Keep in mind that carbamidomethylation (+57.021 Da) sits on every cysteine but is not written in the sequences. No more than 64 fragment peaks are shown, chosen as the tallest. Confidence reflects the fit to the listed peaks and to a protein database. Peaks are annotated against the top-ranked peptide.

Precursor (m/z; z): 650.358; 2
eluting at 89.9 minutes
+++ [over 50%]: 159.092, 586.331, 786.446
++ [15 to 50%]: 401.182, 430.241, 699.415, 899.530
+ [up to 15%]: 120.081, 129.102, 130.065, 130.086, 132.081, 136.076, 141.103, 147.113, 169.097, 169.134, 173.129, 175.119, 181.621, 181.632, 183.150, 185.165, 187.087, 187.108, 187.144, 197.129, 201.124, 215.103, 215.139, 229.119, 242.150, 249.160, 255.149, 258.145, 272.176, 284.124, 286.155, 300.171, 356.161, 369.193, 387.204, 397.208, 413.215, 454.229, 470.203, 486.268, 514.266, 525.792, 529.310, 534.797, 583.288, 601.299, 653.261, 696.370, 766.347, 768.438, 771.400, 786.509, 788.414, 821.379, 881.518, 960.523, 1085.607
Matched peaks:
y1 +R	175.119
y4 +PAS	430.241
y5 +V	529.310
y6 +G	586.331
y7 +L	699.415
y8 +S	786.446
y9 +L	899.530
y10 +W	1085.607
b2 +DV	215.103
b3 +W	401.182
b4 +L	514.266
b5 +S	601.299
b7 +LG	771.400
y4-NH3	413.215
y8-H2O	768.438
y9-H2O	881.518
y10-NH3++	534.797
b5-H2O	583.288
b6-H2O	696.370
a2	187.108
a4	486.268
int. PA-CO	141.103
int. PA	169.097
int. VP-CO	169.134
int. LS-CO	173.129
int. VP	197.129
int. LS	201.124
int. SLG	258.145
int. WL-CO	272.176
int. VW	286.155
int. WL	300.171
int. WLS-H2O	369.193
int. WLS	387.204
imm(W)	159.092
Shortlist:
* DVWLSLGVPASR [confident, 99%]
Mods: none
Calculated monoisotopic mass: 1298.6983 Da
Share of listed intensity explained: 83%
Cleavages seen: 8 of 11
Neutral mass: 1298.701 Da
Order not shown by the fragments: D1-V2, P9-S11

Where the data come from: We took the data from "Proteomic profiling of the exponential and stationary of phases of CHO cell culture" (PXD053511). The sample comes from Cricetulus griseus. Sample details: strain: CHO-K1GS (non-antibody producing); material: cell pellet; medium: CD FortiCHO with 4 mM L-glutamine; treatment: cycloheximide before harvest; dose: 100 µg/ml for 5 min; time: 96 h (exponential phase). Proteins were subjected to digestion with trypsin. MS/MS on Orbitrap Eclipse, fragmentation by HCD.